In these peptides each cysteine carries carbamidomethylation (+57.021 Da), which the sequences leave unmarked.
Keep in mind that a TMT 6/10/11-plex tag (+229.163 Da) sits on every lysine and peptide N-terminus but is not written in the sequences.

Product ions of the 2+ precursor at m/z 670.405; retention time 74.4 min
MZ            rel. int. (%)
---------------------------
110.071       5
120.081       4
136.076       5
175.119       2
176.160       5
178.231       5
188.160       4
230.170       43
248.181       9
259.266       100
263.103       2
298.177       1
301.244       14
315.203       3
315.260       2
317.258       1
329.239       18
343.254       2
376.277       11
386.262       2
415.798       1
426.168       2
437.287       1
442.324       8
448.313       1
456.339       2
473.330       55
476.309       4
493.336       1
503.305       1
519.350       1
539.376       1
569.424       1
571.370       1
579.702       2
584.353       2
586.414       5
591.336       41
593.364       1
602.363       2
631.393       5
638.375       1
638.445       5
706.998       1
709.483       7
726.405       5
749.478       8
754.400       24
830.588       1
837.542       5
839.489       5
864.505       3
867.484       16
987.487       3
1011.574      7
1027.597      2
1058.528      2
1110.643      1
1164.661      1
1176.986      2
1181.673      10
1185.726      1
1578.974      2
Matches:
1. VFDYLPK - almost certain, 99%
Modified residues: only the fixed ones | Bond coverage: 6 of 6 | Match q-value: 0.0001 | Taxon: Bacillus subtilis | Stretches of unproven order: none
Annotated peaks: 376.277 [y(1) +K] | 473.330 [y(2) +P] | 586.414 [y(3) +L] | 749.478 [y(4) +Y] | 864.505 [y(5) +D] | 1011.574 [y(6) +F] | 329.239 [b(1) +V] | 476.309 [b(2) +F] | 591.336 [b(3) +D] | 754.400 [b(4) +Y] | 867.484 [b(5) +L] | 301.244 [a(1)] | 448.313 [a(2)] | 726.405 [a(4)] | 839.489 [a(5)] | 263.103 [int. FD] | 426.168 [int. FDY] | 120.081 [F immonium] | 136.076 [Y immonium] | 230.170 [intact tag]

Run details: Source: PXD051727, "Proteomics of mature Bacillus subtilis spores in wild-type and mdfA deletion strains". The sample comes from Bacillus subtilis PY79. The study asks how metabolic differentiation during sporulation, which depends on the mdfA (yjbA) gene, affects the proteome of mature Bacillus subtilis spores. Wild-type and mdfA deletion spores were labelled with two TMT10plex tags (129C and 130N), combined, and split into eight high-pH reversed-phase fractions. The peptides result from digestion with trypsin. Instrument used: Orbitrap Fusion.